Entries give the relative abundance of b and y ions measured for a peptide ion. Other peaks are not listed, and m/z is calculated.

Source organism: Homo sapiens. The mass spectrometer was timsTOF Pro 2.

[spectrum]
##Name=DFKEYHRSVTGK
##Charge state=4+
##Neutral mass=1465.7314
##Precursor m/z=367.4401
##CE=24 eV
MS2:
147.113 (60)(y1) 305.182 (650)(y3)
324.195 (738)(y6++) 391.198 (134)(b3)
392.725 (670)(y7++) 410.685 (852)(b6++)
474.257 (999)(y8++) 491.282 (845)(y5)
520.240 (784)(b4) 538.778 (858)(y9++)
602.825 (825)(y10++) 647.383 (677)(y6)
784.442 (811)(y7) 947.506 (121)(y8)
1076.548 (537)(y9)

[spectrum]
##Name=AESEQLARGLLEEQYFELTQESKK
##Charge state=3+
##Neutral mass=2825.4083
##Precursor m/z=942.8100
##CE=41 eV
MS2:
362.240 (873)(y3) 636.827 (466)(y10++)
833.473 (310)(y7) 885.442 (766)(b8)
942.464 (689)(b9) 962.515 (592)(y8)
1109.584 (960)(y9) 1168.632 (951)(b11)
1205.634 (592)(y20++) 1272.647 (999)(y10)
1313.672 (417)(y22++) 1426.717 (699)(b13)
1554.776 (175)(b14)

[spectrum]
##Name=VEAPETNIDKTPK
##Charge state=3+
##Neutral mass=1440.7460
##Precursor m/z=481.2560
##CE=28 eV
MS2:
229.118 (999)(b2) 244.166 (755)(y2)
345.213 (816)(y3) 571.806 (953)(y10++)
588.335 (770)(y5) 607.325 (892)(y11++)
627.298 (175)(b6) 701.419 (328)(y6)
741.341 (595)(b7) 815.462 (549)(y7)
916.510 (465)(y8) 1045.552 (541)(y9)
1142.605 (450)(y10)

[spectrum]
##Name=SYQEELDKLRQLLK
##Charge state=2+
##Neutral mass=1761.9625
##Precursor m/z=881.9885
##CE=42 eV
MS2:
637.246 (495)(b5) 750.330 (999)(b6)
770.525 (157)(y6) 898.620 (908)(y7)
1013.647 (405)(y8) 1255.773 (883)(y10)
1390.696 (619)(b11)

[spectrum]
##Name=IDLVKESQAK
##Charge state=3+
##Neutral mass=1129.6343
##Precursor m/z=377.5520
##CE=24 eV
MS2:
229.118 (560)(b2) 345.693 (901)(y6++)
433.241 (999)(y4) 509.282 (473)(y9++)
562.283 (517)(y5) 690.378 (858)(y6)
698.408 (122)(b6) 789.446 (370)(y7)

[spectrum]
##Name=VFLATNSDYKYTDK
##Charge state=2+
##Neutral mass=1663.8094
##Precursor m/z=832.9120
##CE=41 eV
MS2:
247.144 (853)(b2) 360.228 (881)(b3)
363.187 (728)(y3) 526.251 (395)(y4)
532.313 (319)(b5) 654.346 (618)(y5)
733.388 (527)(b7) 817.409 (583)(y6)
848.415 (270)(b8) 932.436 (389)(y7)
1011.478 (652)(b9) 1019.468 (673)(y8)
1133.511 (347)(y9) 1234.559 (999)(y10)
1305.596 (493)(y11) 1418.680 (375)(y12)

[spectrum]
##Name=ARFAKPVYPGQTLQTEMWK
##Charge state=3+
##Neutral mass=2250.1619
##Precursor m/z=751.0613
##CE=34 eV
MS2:
467.269 (999)(b8++) 515.795 (747)(b9++)
574.346 (385)(b5) 593.275 (777)(y4)
608.335 (725)(b11++) 658.859 (496)(b12++)
659.827 (733)(y11++) 694.323 (932)(y5)
741.358 (947)(y12++) 770.467 (296)(b7)
933.531 (674)(b8) 935.466 (533)(y7)
1036.513 (229)(y8) 1221.593 (577)(y10)
1318.646 (170)(y11)

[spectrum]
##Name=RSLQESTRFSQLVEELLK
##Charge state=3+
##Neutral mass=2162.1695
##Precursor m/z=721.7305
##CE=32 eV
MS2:
502.324 (602)(y4) 660.836 (999)(b11++)
717.378 (779)(b12++) 730.435 (382)(y6)
775.433 (624)(y13++) 802.405 (411)(b7)
839.954 (683)(y14++) 843.519 (551)(y7)
895.955 (749)(b15++) 952.497 (73)(b16++)
1009.039 (639)(b17++)